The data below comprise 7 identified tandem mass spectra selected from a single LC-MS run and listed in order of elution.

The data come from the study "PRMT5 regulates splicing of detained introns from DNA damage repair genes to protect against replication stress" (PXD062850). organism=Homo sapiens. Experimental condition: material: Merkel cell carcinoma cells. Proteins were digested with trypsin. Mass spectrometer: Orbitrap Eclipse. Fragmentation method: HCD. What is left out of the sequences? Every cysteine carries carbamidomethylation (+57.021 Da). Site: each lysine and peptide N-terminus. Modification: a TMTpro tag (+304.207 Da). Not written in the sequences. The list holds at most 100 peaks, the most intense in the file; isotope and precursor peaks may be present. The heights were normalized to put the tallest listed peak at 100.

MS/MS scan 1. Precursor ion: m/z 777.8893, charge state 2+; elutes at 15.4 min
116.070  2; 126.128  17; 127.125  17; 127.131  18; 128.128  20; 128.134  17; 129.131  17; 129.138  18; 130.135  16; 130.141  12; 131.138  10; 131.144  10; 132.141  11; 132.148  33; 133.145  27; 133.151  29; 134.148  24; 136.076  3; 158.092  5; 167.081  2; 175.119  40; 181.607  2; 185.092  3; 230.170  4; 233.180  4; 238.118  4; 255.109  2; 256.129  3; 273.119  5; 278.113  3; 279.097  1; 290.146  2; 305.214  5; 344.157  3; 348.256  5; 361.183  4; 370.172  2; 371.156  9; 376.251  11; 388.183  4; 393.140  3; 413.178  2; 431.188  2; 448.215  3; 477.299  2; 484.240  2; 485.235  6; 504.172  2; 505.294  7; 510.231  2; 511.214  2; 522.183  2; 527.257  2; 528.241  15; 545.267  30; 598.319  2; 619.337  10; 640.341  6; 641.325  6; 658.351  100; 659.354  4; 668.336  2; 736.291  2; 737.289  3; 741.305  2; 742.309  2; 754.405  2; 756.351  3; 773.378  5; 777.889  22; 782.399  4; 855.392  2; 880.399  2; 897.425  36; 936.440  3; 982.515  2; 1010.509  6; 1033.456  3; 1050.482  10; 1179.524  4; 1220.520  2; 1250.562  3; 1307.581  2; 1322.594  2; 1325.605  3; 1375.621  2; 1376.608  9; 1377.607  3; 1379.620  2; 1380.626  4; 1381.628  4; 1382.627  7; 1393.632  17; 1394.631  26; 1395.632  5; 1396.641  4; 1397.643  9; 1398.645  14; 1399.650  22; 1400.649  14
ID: AENYDIPSADR
Certainty: 99%
Mods: only the fixed ones
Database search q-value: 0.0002
Protein: Ubiquitin-like modifier-activating enzyme 1 (UBA1, P22314)
Residues: 870-880
Taxon: Homo sapiens
Assigned peaks:
reporter 126.128
reporter 127.125
reporter 127.131
reporter 128.128
reporter 128.134
reporter 129.131
reporter 129.138
reporter 130.135
reporter 130.141
reporter 131.138
reporter 131.144
reporter 132.141
reporter 132.148
reporter 133.145
reporter 133.151
reporter 134.148
imm Y 136.076
y1-NH3 158.092
PS-H2O internal 167.081
y1 175.119
PS internal 185.092
PSA-H2O internal 238.118
PSA internal 256.129
y2-NH3 273.119
NY internal 278.113
YD internal 279.097
y2 290.146
cleaved tag 305.214
y3-NH3 344.157
a1 348.256
y3 361.183
PSAD internal 371.156
b1 376.251
NYD internal 393.140
y4-NH3 431.188
y4 448.215
a2 477.299
b2 505.294
ENYD internal 522.183
y5-H2O 527.257
y5-NH3 528.241
y5 545.267
b3 619.337
y6-H2O 640.341
y6-NH3 641.325
y6 658.351
y6 M+1 659.354
a4 754.405
y7-NH3 756.351
y7 773.378
precursor++ 777.889
b4 782.399
b5-NH3 880.399
b5 897.425
y8 936.440
a6 982.515
b6 1010.509
y9-NH3 1033.456
y9 1050.482
y10 1179.524

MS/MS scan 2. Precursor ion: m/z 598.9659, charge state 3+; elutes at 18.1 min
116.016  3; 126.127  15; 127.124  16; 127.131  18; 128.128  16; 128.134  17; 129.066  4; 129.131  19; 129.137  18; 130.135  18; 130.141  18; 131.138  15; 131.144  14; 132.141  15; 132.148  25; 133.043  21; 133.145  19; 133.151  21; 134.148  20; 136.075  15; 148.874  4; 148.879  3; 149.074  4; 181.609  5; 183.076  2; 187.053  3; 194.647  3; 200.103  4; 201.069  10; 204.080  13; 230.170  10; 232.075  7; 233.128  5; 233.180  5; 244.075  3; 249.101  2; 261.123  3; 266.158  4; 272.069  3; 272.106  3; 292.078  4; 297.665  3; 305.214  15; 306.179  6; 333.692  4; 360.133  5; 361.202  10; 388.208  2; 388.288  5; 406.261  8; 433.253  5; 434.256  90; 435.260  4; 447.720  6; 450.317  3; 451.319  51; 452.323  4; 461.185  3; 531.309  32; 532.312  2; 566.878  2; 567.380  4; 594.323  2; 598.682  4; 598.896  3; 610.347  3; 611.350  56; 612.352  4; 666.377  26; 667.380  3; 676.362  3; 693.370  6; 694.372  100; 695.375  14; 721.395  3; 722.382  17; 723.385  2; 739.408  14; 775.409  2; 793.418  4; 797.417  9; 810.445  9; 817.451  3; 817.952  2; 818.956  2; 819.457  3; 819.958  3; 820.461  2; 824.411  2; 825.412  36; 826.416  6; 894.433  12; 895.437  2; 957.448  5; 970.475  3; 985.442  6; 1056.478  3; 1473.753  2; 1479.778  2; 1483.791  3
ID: EPYMCAQCK
Certainty: 99%
Mods: only the fixed ones
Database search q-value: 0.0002
Protein: Transcriptional repressor p66-alpha (GATAD2A, Q86YP4)
Residues: 413-421
Taxon: Homo sapiens
Assigned peaks:
reporter 126.127
reporter 127.124
reporter 127.131
reporter 128.128
reporter 128.134
reporter 129.131
reporter 129.137
reporter 130.135
reporter 130.141
reporter 131.138
reporter 131.144
reporter 132.141
reporter 132.148
imm C(cam) 133.043
reporter 133.145
reporter 133.151
reporter 134.148
imm Y 136.075
AQ internal 200.103
CA-CO internal 204.080
CA internal 232.075
PY-CO internal 233.128
PY internal 261.123
MC internal 292.078
y2-NH3++ 297.665
cleaved tag 305.214
y2++ 306.179
CAQ internal 360.133
a1 406.261
b1 434.256
b1 M+1 435.260
y1 451.319
y1 M+1 452.323
b2 531.309
b2 M+1 532.312
y2-NH3 594.323
y2 611.350
y2 M+1 612.352
a3 666.377
a3 M+1 667.380
b3-H2O 676.362
b3 694.372
b3 M+1 695.375
y3-H2O 721.395
y3-NH3 722.382
y3-NH3 M+1 723.385
y3 739.408
y4-NH3 793.418
a4 797.417
y4 810.445
b4 825.412
b4 M+1 826.416
a5 957.448
y5 970.475
b5 985.442
b6 1056.478

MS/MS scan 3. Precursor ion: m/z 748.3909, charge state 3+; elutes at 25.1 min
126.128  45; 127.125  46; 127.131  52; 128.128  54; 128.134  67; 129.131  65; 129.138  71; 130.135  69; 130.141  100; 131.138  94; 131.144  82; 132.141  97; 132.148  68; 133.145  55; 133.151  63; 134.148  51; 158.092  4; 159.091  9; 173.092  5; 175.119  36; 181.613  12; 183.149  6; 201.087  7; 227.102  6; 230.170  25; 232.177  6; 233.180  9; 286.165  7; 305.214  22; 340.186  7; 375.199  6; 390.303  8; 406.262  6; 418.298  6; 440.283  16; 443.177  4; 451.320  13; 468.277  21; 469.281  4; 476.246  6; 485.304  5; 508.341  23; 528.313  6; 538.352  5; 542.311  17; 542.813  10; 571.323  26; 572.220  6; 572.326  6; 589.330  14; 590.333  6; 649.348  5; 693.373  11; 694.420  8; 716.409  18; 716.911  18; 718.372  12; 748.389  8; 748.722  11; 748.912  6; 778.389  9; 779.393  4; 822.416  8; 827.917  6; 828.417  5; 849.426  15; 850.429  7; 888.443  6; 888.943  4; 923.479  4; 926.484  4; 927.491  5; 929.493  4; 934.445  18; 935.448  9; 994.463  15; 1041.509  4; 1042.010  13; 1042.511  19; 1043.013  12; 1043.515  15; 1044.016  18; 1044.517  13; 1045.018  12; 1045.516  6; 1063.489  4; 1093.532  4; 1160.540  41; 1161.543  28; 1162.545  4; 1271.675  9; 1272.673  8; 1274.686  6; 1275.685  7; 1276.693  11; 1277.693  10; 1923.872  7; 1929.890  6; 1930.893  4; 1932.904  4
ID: TENEAPIEISSDDSK
Certainty: 90%
Mods: only the fixed ones
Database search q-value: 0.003
Protein: ATPase family AAA domain-containing protein 5 (ATAD5, Q96QE3)
Residues: 128-142
Taxon: Homo sapiens
Assigned peaks:
reporter 126.128
reporter 127.125
reporter 127.131
reporter 128.128
reporter 128.134
reporter 129.131
reporter 129.138
reporter 130.135
reporter 130.141
reporter 131.138
reporter 131.144
reporter 132.141
reporter 132.148
reporter 133.145
reporter 133.151
reporter 134.148
cleaved tag 305.214
b1 406.262
y1 451.320
y2 538.352
b3 649.348
precursor+++ 748.389
precursor+++ M+1 748.722
b4 778.389
b4 M+1 779.393
b5 849.426
b5 M+1 850.429

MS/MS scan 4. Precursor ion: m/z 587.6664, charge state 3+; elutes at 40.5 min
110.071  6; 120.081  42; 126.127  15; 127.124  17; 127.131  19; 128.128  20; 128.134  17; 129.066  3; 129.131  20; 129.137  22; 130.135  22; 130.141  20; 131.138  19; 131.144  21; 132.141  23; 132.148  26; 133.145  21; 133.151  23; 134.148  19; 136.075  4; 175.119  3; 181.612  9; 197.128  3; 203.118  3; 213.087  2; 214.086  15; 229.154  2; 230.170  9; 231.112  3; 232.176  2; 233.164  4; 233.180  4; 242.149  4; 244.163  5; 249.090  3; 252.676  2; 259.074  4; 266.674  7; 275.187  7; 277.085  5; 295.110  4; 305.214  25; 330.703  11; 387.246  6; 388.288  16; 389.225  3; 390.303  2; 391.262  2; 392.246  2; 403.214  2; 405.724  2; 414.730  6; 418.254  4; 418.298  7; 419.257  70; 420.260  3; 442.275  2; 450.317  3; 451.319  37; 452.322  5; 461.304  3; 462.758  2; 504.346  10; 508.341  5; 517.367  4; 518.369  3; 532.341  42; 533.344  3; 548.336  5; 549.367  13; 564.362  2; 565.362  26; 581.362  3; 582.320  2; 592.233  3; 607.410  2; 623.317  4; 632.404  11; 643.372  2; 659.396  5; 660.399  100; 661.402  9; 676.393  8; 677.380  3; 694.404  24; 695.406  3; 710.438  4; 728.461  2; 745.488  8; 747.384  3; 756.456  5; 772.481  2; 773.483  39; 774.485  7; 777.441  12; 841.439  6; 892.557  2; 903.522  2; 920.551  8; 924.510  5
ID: NLQLFM(+15.99)ENK
Certainty: 99%
Mods: oxidation on M6
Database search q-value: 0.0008
Assigned peaks:
imm F 120.081
reporter 126.127
reporter 127.124
reporter 127.131
reporter 128.128
reporter 128.134
reporter 129.131
reporter 129.137
reporter 130.135
reporter 130.141
reporter 131.138
reporter 131.144
reporter 132.141
reporter 132.148
reporter 133.145
reporter 133.151
reporter 134.148
LQ internal 242.149
M(+15.99)E-CO internal 249.090
M(+15.99)E-H2O internal 259.074
M(+15.99)E internal 277.085
FM(+15.99) internal 295.110
cleaved tag 305.214
a1 391.262
b1 419.257
b1 M+1 420.260
y1 451.319
y1 M+1 452.322
a2 504.346
b2 532.341
b2 M+1 533.344
y2-NH3 548.336
y2 565.362
a3 632.404
b3-NH3 643.372
b3 660.399
b3 M+1 661.402
y3-H2O 676.393
y3-NH3 677.380
y3 694.404
y3 M+1 695.406
a4 745.488
b4-NH3 756.456
b4 773.483
b4 M+1 774.485
y4-CH4SO 777.441
y4 841.439
a5 892.557
b5-NH3 903.522
b5 920.551
y5-CH4SO 924.510

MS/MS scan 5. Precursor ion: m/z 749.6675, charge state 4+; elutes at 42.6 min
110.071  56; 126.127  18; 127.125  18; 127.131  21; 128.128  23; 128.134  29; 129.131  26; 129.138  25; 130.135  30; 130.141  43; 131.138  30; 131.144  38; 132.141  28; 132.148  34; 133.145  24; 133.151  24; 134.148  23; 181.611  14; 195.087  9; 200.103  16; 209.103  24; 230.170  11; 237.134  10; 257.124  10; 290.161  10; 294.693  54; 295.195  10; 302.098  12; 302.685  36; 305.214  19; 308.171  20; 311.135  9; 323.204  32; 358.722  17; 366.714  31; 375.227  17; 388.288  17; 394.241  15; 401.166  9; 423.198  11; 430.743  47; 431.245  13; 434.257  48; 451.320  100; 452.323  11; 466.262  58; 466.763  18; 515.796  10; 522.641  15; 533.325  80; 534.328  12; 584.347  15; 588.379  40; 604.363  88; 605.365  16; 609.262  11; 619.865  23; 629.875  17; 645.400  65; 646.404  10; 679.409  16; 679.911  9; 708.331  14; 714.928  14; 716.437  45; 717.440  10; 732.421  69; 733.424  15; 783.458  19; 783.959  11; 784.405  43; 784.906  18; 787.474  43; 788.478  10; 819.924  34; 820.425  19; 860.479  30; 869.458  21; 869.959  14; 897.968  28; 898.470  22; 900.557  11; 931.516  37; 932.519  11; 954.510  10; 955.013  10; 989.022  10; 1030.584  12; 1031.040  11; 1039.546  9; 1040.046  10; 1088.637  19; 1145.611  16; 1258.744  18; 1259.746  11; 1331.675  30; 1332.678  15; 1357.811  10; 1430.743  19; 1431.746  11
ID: EVAQQAVDADVHAVGISTLAAGHK
Certainty: 99%
Mods: only the fixed ones
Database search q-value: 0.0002
Protein: Methylmalonyl-CoA mutase, mitochondrial (MMUT, P22033)
Residues: 656-679
Taxon: Homo sapiens
Assigned peaks:
imm H 110.071
reporter 126.127
reporter 127.125
reporter 127.131
reporter 128.128
reporter 128.134
reporter 129.131
reporter 129.138
reporter 130.135
reporter 130.141
reporter 131.138
reporter 131.144
reporter 132.141
reporter 132.148
reporter 133.145
reporter 133.151
reporter 134.148
GH internal 195.087
AQ internal 200.103
HA internal 209.103
VH internal 237.134
QQ internal 257.124
y2++ 294.693
y2++ M+1 295.195
DAD internal 302.098
cleaved tag 305.214
VHA internal 308.171
y3++ 323.204
y4++ 358.722
y5++ 394.241
VDAD internal 401.166
ADVH internal 423.198
b1 434.257
y1 451.320
y1 M+1 452.323
y13+++ 522.641
b2 533.325
b2 M+1 534.328
y2 588.379
b3 604.363
b3 M+1 605.365
y10++ 629.875
y3 645.400
y3 M+1 646.404
y11++ 679.409
y11++ M+1 679.911
y12++ 714.928
y4 716.437
y4 M+1 717.440
b4 732.421
b4 M+1 733.424
y13++ 783.458
y13++ M+1 783.959
b12++ 784.405
b12++ M+1 784.906
y5 787.474
y5 M+1 788.478
b13++ 819.924
b13++ M+1 820.425
b5 860.479
b14++ 869.458
b14++ M+1 869.959
b15++ 897.968
b15++ M+1 898.470
y6 900.557
b6 931.516
b6 M+1 932.519
b16++ 954.510
b16++ M+1 955.013
b17-H2O++ 989.022
b7 1030.584
b18-H2O++ 1039.546
b18-H2O++ M+1 1040.046
y8 1088.637
b8 1145.611
y10 1258.744
y10 M+1 1259.746
b10 1331.675
b10 M+1 1332.678
y11 1357.811
b11 1430.743
b11 M+1 1431.746

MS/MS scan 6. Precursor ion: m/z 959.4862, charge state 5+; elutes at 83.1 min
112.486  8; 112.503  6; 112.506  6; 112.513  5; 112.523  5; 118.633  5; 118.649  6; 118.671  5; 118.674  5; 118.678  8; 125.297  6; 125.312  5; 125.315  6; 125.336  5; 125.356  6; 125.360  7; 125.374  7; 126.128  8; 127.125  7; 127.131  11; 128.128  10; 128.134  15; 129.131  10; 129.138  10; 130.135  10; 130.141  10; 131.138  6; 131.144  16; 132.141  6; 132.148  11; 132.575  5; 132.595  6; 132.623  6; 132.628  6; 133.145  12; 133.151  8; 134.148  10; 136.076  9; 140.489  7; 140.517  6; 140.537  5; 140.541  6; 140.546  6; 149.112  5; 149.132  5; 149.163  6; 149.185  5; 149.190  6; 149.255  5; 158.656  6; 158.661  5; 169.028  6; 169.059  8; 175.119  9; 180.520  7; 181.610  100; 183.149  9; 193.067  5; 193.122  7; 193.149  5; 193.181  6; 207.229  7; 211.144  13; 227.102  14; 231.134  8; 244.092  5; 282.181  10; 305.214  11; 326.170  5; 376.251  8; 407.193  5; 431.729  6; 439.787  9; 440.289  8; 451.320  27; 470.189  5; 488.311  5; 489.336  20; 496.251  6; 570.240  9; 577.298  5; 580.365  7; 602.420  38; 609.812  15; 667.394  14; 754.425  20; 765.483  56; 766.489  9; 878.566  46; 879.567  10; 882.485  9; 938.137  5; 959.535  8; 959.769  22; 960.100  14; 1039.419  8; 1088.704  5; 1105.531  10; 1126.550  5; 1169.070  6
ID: ALLYLPIAPEVEDPEENPYGPPPDAVQTSLM(+15.99)DEGASSEK
Certainty: 90%
Mods: oxidation on M31
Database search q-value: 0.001
Protein: Retinoblastoma-binding protein 5 (RBBP5, Q15291)
Residues: 398-436
Taxon: Homo sapiens
Assigned peaks:
reporter 126.128
reporter 127.125
reporter 127.131
reporter 128.128
reporter 128.134
reporter 129.131
reporter 129.138
reporter 130.135
reporter 130.141
reporter 131.138
reporter 131.144
reporter 132.141
reporter 132.148
reporter 133.145
reporter 133.151
reporter 134.148
imm Y 136.076
PIA internal 282.181
cleaved tag 305.214
PEV internal 326.170
b1 376.251
PPPD internal 407.193
y1 451.320
PEEN internal 470.189
b2 489.336
PEVED internal 570.240
PPPDAV internal 577.298
y2 580.365
b3 602.420
y3 667.394
y4 754.425
b4 765.483
b4 M+1 766.489
b5 878.566
b5 M+1 879.567
y6 882.485
b7 1088.704
y8 1126.550

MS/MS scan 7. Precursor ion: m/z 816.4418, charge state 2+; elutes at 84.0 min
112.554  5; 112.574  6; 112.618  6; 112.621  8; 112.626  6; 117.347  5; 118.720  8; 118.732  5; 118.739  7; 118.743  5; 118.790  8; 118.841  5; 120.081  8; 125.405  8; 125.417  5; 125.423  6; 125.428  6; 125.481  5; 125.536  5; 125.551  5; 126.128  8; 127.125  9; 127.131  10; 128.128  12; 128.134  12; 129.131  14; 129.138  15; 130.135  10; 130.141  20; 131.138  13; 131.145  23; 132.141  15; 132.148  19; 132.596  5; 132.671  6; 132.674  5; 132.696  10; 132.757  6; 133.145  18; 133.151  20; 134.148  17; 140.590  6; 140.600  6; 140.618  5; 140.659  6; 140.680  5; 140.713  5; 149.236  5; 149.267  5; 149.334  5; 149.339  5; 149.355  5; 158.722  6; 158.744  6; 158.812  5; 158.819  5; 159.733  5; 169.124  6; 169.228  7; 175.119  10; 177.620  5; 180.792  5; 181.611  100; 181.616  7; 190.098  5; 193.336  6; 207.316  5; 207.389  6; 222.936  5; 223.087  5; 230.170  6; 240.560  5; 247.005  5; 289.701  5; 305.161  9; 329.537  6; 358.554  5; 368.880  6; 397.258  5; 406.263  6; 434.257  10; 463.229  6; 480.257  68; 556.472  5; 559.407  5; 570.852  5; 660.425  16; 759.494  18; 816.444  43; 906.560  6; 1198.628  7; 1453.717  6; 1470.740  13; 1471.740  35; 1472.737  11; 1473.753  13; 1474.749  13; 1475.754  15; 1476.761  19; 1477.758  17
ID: ELLVFMDSAFR
Certainty: 98%
Mods: only the fixed ones
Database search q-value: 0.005
Protein: Zinc finger BED domain-containing protein 5 (ZBED5, Q49AG3)
Residues: 450-460
Taxon: Homo sapiens
Assigned peaks:
imm F 120.081
reporter 126.128
reporter 127.125
reporter 127.131
reporter 128.128
reporter 128.134
reporter 129.131
reporter 129.138
reporter 130.135
reporter 130.141
reporter 131.138
reporter 131.145
reporter 132.141
reporter 132.148
reporter 133.145
reporter 133.151
reporter 134.148
y1 175.119
y2-NH3 305.161
a1 406.263
b1 434.257
y4-NH3 463.229
y4 480.257
b3 660.425
b4 759.494
precursor++ 816.444
b5 906.560
y10 1198.628